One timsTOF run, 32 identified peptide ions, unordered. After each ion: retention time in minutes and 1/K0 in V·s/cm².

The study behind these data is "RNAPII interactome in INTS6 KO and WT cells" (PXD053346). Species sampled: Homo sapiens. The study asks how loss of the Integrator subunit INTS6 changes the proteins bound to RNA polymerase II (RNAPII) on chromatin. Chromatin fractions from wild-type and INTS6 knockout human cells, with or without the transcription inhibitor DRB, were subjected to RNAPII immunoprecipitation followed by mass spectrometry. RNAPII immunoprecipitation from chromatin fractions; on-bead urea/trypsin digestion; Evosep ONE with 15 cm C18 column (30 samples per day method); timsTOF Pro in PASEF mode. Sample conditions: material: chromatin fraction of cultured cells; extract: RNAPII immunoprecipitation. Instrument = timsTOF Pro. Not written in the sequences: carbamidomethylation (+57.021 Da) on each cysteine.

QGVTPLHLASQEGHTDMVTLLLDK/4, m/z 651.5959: 33.7 min, 1/K0 0.897
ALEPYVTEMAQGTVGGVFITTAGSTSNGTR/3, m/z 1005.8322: 40.1 min, 1/K0 1.212
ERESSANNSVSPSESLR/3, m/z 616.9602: 10.7 min, 1/K0 0.794
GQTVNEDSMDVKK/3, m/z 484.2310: 9.6 min, 1/K0 0.727
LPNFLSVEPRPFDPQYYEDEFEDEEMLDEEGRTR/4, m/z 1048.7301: 41.8 min, 1/K0 1.070
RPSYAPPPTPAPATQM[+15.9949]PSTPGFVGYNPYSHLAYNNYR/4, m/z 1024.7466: 28.2 min, 1/K0 0.962
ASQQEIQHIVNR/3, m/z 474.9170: 14.1 min, 1/K0 0.772
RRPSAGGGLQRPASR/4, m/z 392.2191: 5.6 min, 1/K0 0.751
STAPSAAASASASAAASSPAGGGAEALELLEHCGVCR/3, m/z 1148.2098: 33.2 min, 1/K0 1.134
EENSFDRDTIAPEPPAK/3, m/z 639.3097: 17.5 min, 1/K0 0.855
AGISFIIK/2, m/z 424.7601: 29.3 min, 1/K0 0.749
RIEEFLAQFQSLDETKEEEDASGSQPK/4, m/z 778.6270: 31.8 min, 1/K0 0.973
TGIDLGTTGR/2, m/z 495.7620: 16.6 min, 1/K0 0.800
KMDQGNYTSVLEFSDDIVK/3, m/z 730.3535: 32.8 min, 1/K0 0.981
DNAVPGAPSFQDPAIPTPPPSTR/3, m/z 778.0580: 30.1 min, 1/K0 0.903
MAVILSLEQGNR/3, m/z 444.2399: 29.5 min, 1/K0 0.772
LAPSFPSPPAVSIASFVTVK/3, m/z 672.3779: 42.6 min, 1/K0 0.935
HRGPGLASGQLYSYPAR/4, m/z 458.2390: 16.7 min, 1/K0 0.817
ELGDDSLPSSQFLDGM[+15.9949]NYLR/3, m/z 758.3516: 35.1 min, 1/K0 0.916
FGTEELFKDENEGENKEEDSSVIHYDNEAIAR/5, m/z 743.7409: 25.3 min, 1/K0 0.957
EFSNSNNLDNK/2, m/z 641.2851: 10.3 min, 1/K0 0.892
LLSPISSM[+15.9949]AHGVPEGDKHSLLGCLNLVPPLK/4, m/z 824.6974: 33.7 min, 1/K0 0.997
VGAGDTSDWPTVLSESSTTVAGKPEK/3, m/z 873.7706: 28.3 min, 1/K0 1.065
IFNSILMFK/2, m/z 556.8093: 36.5 min, 1/K0 0.851
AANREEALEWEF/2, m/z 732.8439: 32.0 min, 1/K0 0.962
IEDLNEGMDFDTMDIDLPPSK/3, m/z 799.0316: 37.0 min, 1/K0 0.988
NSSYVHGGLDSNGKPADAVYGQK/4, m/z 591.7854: 14.3 min, 1/K0 0.836
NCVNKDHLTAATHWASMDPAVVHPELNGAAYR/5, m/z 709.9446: 24.9 min, 1/K0 0.984
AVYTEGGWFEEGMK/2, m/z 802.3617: 29.8 min, 1/K0 1.007
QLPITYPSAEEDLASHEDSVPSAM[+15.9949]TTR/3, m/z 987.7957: 27.6 min, 1/K0 1.009
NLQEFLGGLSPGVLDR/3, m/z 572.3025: 41.5 min, 1/K0 0.792
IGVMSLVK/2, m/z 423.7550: 26.7 min, 1/K0 0.743